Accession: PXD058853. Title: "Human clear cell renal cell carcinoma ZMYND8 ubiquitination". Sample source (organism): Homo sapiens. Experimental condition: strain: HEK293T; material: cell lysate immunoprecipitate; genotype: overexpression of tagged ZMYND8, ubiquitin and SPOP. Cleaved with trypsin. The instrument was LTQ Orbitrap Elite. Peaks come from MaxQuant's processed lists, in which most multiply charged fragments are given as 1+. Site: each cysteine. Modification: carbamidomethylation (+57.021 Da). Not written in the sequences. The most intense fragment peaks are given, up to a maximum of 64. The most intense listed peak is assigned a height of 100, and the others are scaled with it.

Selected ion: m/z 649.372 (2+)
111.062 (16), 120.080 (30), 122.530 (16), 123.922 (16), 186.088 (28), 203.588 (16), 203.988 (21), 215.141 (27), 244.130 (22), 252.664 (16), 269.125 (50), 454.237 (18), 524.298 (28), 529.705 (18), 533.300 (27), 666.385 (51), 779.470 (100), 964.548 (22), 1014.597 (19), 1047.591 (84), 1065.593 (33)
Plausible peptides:
1) LPGAIDVIGQTIT | highly likely
Monoisotopic mass: 1296.7289 Da
Matched intensity: 52%
Cleavages seen: 4 of 12
Termini: one end was not made by the enzyme
Order not shown by the fragments: L1-V7, G9-Q10, I12-T13
Peak labels: b(8) 779.47, b(11)-H2O 1047.59, b(7) 666.39, b(11) 1065.59, internal-GQ 186.09, y(2)-H2O 215.14, b(10) 964.55